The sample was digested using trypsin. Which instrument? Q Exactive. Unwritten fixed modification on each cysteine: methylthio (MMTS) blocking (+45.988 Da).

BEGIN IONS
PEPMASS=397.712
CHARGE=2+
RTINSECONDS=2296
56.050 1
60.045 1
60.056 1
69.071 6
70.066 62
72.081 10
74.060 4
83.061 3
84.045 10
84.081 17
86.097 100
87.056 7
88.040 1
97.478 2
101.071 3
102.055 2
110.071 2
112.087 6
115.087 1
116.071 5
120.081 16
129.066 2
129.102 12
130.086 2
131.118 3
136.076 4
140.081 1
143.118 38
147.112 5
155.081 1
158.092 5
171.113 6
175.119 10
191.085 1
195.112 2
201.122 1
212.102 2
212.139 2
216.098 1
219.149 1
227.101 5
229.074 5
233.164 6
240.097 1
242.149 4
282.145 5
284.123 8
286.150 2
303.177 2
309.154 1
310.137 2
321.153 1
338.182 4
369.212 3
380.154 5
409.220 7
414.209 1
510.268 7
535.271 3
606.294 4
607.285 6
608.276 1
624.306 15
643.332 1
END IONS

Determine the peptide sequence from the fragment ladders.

Charge 2+ and m/z 397.712 put the neutral mass of the precursor at 793.409 Da.

For the y series, read from the C-terminus and start from water plus a proton (19.018):
y1 175.119: +156.101 = R
y2 338.182: +163.063 = Y
y3 409.220: +71.038 = A
y4 510.268: +101.048 = T
y5 624.306: +114.038 = N
Delta mass, final y ion to intact peptide (MH+): 170.11 = a gap that could be A + V, or G + L/I

The steps fix [170.11 Da]NTAYR, where a mass stands for residues that they leave open.

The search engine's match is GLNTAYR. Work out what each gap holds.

170.11: GL, 170.106 by calculation
The whole peptide comes to 793.408 Da, against 793.409 measured.

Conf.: near certain, 99%
Peak annotations: 86.097 -> immonium L/I, 143.118 -> a2, 624.306 -> y5, 175.119 -> y1, 409.220 -> y3, 87.056 -> immonium N, 510.268 -> y4, 171.113 -> b2, 607.285 -> y5-NH3, 112.087 -> immonium R-NH3, 158.092 -> y1-NH3, 606.294 -> y5-H2O, 136.076 -> immonium Y, 338.182 -> y2, 74.060 -> immonium T, 216.098 -> NT internal, 321.153 -> y2-NH3